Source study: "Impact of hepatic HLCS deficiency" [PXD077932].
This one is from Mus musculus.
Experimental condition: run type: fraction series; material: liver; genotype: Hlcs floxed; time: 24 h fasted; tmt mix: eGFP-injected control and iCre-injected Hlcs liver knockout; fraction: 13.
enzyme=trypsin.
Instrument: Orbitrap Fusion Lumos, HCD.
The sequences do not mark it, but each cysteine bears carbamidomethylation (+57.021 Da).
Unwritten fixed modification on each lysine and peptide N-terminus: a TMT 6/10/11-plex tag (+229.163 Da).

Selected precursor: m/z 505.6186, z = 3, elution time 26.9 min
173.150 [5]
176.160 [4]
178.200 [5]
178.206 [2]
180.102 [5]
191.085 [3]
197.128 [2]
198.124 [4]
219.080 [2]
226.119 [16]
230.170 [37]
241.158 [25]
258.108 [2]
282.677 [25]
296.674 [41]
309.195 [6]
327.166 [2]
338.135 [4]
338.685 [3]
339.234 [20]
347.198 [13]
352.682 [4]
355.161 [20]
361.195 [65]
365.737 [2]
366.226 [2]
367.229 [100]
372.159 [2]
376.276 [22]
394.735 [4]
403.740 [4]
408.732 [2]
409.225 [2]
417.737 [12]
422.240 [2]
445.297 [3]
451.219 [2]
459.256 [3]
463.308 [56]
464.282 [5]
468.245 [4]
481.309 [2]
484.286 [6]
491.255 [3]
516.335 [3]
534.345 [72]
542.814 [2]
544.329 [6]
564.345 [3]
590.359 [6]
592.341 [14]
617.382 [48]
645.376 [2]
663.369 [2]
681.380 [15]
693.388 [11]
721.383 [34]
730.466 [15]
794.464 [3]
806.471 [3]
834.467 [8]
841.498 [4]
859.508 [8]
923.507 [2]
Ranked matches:
1. HPQELM(+15.99)ASK (0.99)
Mods: oxidation on M6 | Molecular formula: C60[13C]8H113N15[15N]2O19S | Monoisotopic mass: 1513.8328 Da | Mass error: +0.7 ppm | Bonds covered: 8 of 8 | Protein match: Pyrethroid hydrolase Ces2e (Ces2e, Q8BK48) | Protein's organism: Mus musculus | Precursor neutral mass: 1513.834 Da | Residues whose order the peaks leave open: none
Ions assigned: 376.276 (y1 +K); 463.308 (y2 +S); 534.345 (y3 +A); 681.380 (y4 +M(+15.99)); 794.464 (y5 +L); 923.507 (y6 +E); 367.229 (b1 +H); 464.282 (b2 +P); 592.341 (b3 +Q); 296.674 (b3++); 721.383 (b4 +E); 361.195 (b4++); 834.467 (b5 +L); 417.737 (b5++); 491.255 (b6++ +M(+15.99)); 445.297 (y2-H2O); 516.335 (y3-H2O); 617.382 (y4-CH4SO); 663.369 (y4-H2O); 730.466 (y5-CH4SO); 859.508 (y6-CH4SO); 352.682 (b4-NH3++); 408.732 (b5-H2O++); 409.225 (b5-NH3++); 339.234 (a1); 564.345 (a3); 693.388 (a4); 806.471 (a5); 484.286 (precursor-CH4SO+++); 191.085 (int(M(+15.99)A-CO)); 198.124 (int(PQ-CO)); 219.080 (int(M(+15.99)A)); 226.119 (int(PQ)); 258.108 (int(QE)); 355.161 (int(PQE)); 468.245 (int(PQEL)); 230.170 (tag ion)